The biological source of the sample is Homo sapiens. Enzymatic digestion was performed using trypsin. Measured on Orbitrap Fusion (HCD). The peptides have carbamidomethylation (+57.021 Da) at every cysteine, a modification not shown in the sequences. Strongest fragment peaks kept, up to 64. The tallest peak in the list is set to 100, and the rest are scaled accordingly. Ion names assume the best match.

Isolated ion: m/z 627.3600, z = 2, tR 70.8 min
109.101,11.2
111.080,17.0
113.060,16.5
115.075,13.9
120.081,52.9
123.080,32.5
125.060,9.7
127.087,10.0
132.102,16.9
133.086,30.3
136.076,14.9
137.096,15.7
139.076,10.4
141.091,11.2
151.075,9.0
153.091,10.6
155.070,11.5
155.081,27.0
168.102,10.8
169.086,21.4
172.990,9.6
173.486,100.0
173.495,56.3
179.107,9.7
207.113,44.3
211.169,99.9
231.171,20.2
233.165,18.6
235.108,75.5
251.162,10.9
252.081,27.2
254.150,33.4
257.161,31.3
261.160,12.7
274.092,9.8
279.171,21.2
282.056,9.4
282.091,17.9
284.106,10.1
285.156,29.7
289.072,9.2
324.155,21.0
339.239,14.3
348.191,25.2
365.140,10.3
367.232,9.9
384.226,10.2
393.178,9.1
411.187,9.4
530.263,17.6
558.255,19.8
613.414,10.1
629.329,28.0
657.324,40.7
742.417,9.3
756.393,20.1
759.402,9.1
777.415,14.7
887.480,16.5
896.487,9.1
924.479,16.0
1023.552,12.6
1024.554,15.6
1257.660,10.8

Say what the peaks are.
132.102 = y1 +L, 231.171 = y2 +V, 887.480 = y8, 155.081 = b2 +GP, 254.150 = b3 +V, 367.232 = b4 +L, 777.415 = b8, 924.479 = b9 +F, 1023.552 = b10 +V, 759.402 = b8-H2O, 127.087 = a2, 339.239 = a4, 896.487 = a9, 120.081 = imm. F, 1024.554 = b10 iso1

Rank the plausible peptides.
GPVLPPESFVVL (confidence 0.99)